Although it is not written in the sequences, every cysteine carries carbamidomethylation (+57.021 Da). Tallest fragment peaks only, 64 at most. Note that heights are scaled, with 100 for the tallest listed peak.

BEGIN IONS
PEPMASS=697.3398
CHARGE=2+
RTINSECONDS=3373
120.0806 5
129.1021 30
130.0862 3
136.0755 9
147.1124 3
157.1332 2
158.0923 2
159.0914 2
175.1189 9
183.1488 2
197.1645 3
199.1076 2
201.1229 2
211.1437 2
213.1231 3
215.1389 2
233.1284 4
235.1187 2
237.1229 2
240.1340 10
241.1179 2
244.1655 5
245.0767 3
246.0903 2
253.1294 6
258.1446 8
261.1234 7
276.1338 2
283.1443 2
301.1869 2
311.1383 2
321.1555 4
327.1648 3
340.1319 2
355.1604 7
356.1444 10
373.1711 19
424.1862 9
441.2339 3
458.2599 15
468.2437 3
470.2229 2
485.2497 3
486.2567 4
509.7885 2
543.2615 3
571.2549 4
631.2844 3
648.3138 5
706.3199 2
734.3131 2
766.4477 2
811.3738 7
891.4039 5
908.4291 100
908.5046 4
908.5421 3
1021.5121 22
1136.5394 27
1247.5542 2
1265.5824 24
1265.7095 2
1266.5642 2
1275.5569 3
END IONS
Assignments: [(120.08, "imm. F"), (136.08, "imm. Y"), (158.09, "y1-NH3"), (175.12, "y1"), (183.15, "int(IP-CO)"), (211.14, "int(IP)"), (233.13, "int(PY-CO)"), (240.13, "b2-H2O"), (241.12, "b2-NH3"), (245.08, "int(ED)"), (258.14, "b2"), (261.12, "int(PY)"), (283.14, "int(YF-CO)"), (311.14, "int(YF)"), (321.16, "y2-NH3"), (355.16, "b3-H2O"), (356.14, "b3-NH3"), (373.17, "b3"), (424.19, "int(PYY)"), (458.26, "a4"), (468.24, "b4-H2O"), (485.25, "y3"), (486.26, "b4"), (571.25, "int(PYYF)"), (631.28, "y4-NH3"), (648.31, "y4"), (734.31, "int(PYYFY)"), (811.37, "y5"), (891.40, "y6-NH3"), (908.43, "y6"), (1021.51, "y7"), (1136.54, "y8"), (1265.58, "y9")]
Candidates, best first:
#1 KEDIPYYFYR (prob. 90%)
Modified residues: none
Formula: C68H92N14O18
Theoretical neutral mass: 1392.6714 Da
Precursor error: -4.6 ppm
Explained intensity: 76%
Bond coverage: 8 of 9
Source protein: Polyunsaturated fatty acid 5-lipoxygenase (ALOX5, P09917)
Residues: 463-472
Taxon: Homo sapiens
Observed mass: 1392.665 Da
Order not shown by the fragments: F8-Y9

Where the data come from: The sample derives from Homo sapiens. For these spectra the fragmentation method was HCD.